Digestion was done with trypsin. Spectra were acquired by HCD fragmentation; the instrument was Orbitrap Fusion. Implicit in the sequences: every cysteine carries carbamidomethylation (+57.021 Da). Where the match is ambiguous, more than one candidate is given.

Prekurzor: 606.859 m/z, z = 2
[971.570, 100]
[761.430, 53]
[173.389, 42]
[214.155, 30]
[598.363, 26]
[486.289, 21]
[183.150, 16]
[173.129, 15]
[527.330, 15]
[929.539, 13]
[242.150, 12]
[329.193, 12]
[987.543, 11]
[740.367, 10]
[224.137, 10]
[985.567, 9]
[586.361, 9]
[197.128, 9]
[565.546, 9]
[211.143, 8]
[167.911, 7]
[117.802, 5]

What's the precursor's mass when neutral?
The calculation (m/z − 1.00728) × 2 returns 1211.703 Da.

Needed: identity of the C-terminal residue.
Arginine (R).

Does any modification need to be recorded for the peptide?
No, there is none to report.

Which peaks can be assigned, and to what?
183.15 int(LP-CO); 197.13 int(VP); 211.14 int(LP); 214.16 a2; 224.14 b2-H2O; 242.15 b2; 329.19 y3; 486.29 y9++; 527.33 y5; 598.36 y6; 761.43 y7; 971.57 y9

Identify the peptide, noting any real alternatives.
QLPIYAVVPGR
Assignment confidence: confident, 99%

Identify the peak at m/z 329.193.
The signal at m/z 329.193 is annotated y3: the last 3 residues (PGR), charge 1+.

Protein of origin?
Phenylalanine--tRNA ligase alpha subunit (pheS, A0A0D8FTR1), residues 196 to 206.